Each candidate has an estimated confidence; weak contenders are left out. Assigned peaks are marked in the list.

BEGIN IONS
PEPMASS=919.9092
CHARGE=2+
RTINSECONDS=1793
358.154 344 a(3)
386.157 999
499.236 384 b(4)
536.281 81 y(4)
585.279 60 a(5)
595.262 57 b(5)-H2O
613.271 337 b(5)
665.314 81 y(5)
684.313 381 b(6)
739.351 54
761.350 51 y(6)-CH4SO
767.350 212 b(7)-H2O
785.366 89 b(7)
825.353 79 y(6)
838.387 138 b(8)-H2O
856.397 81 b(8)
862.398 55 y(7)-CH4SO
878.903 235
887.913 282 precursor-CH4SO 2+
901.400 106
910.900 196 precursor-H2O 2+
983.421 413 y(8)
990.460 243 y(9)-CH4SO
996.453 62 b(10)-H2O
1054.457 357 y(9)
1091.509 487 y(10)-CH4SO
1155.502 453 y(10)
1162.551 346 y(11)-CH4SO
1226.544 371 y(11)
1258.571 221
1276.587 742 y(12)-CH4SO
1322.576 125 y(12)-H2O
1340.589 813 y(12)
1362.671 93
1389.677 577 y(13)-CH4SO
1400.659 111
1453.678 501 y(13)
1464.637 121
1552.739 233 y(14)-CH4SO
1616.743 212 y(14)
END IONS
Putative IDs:
  [Formyl]-GHYLNATAGTC[Carbamidomethyl]EEM[Oxidation]IK - 45%
  [Formyl]-GHYLNATAGTC[Carbamidomethyl]EEM[Oxidation]LK - 45%

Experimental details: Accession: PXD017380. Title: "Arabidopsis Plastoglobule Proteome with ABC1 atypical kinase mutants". Sample from Arabidopsis thaliana. Recorded for this sample: strain: Col-0; time: 2.5 weeks growth; medium: soil, 16 hour photoperiod. Proteins were subjected to digestion with trypsin. Acquired on Q Exactive.